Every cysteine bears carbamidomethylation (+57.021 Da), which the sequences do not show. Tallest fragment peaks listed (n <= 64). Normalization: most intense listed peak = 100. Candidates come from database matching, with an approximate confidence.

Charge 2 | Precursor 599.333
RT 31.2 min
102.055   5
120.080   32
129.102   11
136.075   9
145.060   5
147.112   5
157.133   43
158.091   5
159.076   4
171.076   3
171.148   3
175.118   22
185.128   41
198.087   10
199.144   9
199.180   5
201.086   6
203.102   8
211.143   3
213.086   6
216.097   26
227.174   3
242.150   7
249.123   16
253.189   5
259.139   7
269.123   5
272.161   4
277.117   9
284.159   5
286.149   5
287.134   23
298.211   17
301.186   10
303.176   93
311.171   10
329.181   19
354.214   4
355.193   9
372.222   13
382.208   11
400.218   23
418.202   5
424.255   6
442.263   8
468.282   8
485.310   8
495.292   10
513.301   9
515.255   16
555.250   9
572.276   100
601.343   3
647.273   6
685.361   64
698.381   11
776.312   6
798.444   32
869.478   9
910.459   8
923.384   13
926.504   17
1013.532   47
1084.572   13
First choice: IASGALLGPDQR, probability 0.99
PTMs: none
Calculated mass: 1196.6513 Da
Share of listed intensity explained: 77%
Cleavages seen: 11 of 11
Neutral mass: 1196.651 Da
Peak identities:
m/z 175.118: y1
m/z 303.176: y2
m/z 418.202: y3
m/z 515.255: y4
m/z 572.276: y5
m/z 685.361: y6
m/z 798.444: y7
m/z 869.478: y8
m/z 926.504: y9
m/z 1013.532: y10
m/z 1084.572: y11
m/z 185.128: b2
m/z 272.161: b3
m/z 329.181: b4
m/z 400.218: b5
m/z 513.301: b6
m/z 158.091: y1-NH3
m/z 286.149: y2-NH3
m/z 555.250: y5-NH3
m/z 311.171: b4-H2O
m/z 382.208: b5-H2O
m/z 495.292: b6-H2O
m/z 157.133: a2
m/z 301.186: a4
m/z 372.222: a5
m/z 485.310: a6
m/z 145.060: int SG
m/z 159.076: int AS
m/z 198.087: int ASG-H2O
m/z 199.180: int LL-CO
m/z 213.086: int PD
m/z 216.097: int ASG
m/z 227.174: int LL
m/z 242.150: int GAL
m/z 287.134: int ASGA
m/z 298.211: int ALL

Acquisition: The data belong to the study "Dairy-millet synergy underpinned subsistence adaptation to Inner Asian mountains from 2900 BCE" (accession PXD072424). The digest was prepared with trypsin. Acquisition instrument: Q Exactive HF.